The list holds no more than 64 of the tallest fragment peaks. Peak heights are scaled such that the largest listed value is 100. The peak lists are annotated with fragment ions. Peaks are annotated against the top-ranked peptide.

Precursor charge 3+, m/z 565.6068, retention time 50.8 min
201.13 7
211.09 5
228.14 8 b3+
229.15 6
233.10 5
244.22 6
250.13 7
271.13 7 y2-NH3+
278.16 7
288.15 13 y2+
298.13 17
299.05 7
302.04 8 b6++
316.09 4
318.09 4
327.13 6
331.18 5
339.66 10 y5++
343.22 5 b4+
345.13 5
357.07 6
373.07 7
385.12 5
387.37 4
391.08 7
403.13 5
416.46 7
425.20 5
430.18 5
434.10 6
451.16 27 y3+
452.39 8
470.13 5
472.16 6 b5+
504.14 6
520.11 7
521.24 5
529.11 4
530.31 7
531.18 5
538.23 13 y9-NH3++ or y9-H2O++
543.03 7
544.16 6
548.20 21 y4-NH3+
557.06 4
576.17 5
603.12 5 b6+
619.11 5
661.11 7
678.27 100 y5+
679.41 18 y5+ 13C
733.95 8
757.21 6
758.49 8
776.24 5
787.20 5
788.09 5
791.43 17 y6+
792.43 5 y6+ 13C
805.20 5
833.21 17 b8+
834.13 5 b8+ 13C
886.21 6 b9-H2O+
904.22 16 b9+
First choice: VAGDEMDDAIINYIR (very strong, 99%)
Chemical formula: C72H115N19O26S
Precursor error: +0.3 ppm
Share of listed intensity explained: 53%
Bonds covered: 9 of 14
Protein match: Cell shape-determining protein MreB (mreB, Q01465)
Location: 182-196
Measured neutral mass: 1693.799 Da

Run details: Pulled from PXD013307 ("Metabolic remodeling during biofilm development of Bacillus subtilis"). Species: Bacillus subtilis subsp. subtilis NCIB 3610 = ATCC 6051 = DSM 10. Digestion of the proteins employed trypsin. The method of fragmentation was HCD. Fragment m/z values are accurate only to about 0.5.